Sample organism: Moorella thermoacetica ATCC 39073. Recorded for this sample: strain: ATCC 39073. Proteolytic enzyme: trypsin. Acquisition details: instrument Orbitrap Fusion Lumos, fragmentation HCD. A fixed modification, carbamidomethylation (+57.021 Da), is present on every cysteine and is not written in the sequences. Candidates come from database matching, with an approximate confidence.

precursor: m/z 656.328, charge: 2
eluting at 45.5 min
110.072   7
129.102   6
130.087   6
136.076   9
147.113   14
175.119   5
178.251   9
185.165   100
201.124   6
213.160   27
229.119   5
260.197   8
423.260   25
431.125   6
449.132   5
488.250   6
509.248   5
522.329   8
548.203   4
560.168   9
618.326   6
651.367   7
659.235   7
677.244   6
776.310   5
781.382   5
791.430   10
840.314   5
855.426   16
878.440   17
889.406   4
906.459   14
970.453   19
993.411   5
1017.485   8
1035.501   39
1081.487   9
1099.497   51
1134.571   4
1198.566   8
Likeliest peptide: LVEDGM(ox)EVYLK
Confidence in the match: secure, 99%
Modifications: oxidation on M6 | Elemental formula: C58H94N12O20S | Share of listed intensity explained: 79% | Neutral mass: 1310.641 Da | Stretches of unproven order: G5-M6
Peak assignments:
ion	m/z
y1-H2O	129.102
y1-NH3	130.087
immonium Y	136.076
y1	147.113
a2	185.165
internal-VE-CO	201.124
b2	213.160
internal-VE	229.119
y2	260.197
y3	423.260
internal-EDGM(ox)	449.132
y4	522.329
y5	651.367
y6-NH3	781.382
y7-CH4SO	791.430
y7	855.426
b8	889.406
y8-CH4SO	906.459
y8	970.453
y9-CH4SO	1035.501
y9-H2O	1081.487
y9	1099.497
y10-CH4SO	1134.571
y10	1198.566